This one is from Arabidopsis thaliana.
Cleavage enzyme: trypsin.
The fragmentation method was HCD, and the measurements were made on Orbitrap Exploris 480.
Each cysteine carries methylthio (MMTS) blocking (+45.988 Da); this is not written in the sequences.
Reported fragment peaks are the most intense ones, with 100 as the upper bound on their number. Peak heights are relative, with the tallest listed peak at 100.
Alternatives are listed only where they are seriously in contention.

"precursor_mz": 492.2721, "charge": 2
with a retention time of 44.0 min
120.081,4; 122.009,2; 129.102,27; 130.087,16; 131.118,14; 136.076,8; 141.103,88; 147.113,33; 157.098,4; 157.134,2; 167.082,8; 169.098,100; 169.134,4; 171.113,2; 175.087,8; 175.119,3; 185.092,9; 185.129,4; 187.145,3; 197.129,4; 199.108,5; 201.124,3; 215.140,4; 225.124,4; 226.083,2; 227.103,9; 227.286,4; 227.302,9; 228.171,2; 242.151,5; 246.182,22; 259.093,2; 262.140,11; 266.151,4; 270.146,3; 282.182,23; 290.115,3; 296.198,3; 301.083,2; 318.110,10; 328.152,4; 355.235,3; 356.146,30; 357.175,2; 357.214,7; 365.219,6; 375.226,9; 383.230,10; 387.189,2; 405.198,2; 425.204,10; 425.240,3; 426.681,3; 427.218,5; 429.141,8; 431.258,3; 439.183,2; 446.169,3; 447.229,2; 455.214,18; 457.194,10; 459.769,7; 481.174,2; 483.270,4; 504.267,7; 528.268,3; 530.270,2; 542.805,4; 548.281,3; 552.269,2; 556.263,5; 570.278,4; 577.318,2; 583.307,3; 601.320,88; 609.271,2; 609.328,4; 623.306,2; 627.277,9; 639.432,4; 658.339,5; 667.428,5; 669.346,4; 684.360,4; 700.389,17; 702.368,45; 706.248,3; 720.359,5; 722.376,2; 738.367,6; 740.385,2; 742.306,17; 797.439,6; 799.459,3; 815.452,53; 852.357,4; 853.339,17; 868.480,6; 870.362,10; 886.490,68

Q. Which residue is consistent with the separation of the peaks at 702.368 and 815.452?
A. The distance between the peaks is 113.084, which fits the residue mass of leucine or isoleucine (L/I), 113.084.

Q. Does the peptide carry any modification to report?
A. Nope.

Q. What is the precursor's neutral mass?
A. Neutral mass: 982.530 Da; formula: (m/z − 1.00728) × 2.

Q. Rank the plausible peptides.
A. PALTPEEVK (0.99)

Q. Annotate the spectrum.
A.
y1-H2O: 129.102
y1-NH3: 130.087
a2: 141.103
y1: 147.113
internal-AL-CO: 157.134
b2: 169.098
internal-TP-CO: 171.113
internal-AL: 185.129
internal-LT-CO: 187.145
internal-LT-H2O: 197.129
internal-TP: 199.108
internal-LT: 215.140
internal-PE: 227.103
y2-H2O: 228.171
y2: 246.182
internal-EE: 259.093
b3: 282.182
internal-TPE: 328.152
a4: 355.235
internal-PEE: 356.146
y3-H2O: 357.214
b4-H2O: 365.219
y3: 375.226
b4: 383.230
internal-PEEV: 455.214
internal-TPEE: 457.194
precursor-H2O^2: 483.270
y4: 504.267
y5-H2O: 583.307
y5: 601.320
b6: 609.328
y6-H2O: 684.360
y6: 702.368
b7-H2O: 720.359
b7: 738.367
y7-H2O: 797.439
y7: 815.452
y8-H2O: 868.480
y8: 886.490

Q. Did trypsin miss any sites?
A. No.